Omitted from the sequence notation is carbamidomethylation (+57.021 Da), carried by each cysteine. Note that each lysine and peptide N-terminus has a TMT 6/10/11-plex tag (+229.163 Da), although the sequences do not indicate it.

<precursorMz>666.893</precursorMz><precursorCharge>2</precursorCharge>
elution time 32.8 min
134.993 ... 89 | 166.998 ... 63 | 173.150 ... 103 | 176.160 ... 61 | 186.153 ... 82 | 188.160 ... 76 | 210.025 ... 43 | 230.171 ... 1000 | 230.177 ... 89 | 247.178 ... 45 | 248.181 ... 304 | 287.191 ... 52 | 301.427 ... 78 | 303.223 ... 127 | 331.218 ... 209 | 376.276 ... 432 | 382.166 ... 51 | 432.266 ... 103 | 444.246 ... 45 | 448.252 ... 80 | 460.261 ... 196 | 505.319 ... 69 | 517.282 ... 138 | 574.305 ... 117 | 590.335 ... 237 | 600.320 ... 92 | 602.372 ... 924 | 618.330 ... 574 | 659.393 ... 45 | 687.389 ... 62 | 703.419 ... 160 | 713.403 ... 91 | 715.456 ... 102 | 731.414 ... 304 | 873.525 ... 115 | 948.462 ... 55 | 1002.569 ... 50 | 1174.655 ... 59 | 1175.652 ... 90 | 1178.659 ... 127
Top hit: TEGTLPEK
Reliability: high, 99%
Alternatives: none found
Molecular formula: C53[13C]8H103N11[15N]2O19 | Intensity explained: 73% | Cleavages seen: 7 of 7 | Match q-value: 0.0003 | Source protein: Sodium- and chloride-dependent GABA transporter 3 (Slc6a11, P31650) | Position in protein: 571-578 | Neutral mass: 1331.771 Da
Interpreted peaks: 376.276 (y1+), 505.319 (y2+), 602.372 (y3+), 715.456 (y4+), 873.525 (y6+), 1002.569 (y7+), 331.218 (b1+), 460.261 (b2+), 517.282 (b3+), 618.330 (b4+), 731.414 (b5+), 600.320 (b4-H2O+), 713.403 (b5-H2O+), 303.223 (a1+), 432.266 (a2+), 590.335 (a4+), 703.419 (a5+), 230.171 (tag ion)

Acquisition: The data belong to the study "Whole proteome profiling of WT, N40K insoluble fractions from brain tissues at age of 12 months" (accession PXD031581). The sample was taken from Mus musculus. Conditions of this sample: run type: fraction series; material: hippocampus; time: 12 months of age; extract: RIPA-insoluble fraction (8 M urea, 2% SDS); tmt mix: wild type and N40K transgenic; fraction: 34. Digestion of the proteins employed trypsin. Mass spectrometer: Q Exactive HF. Fragmentation method: HCD.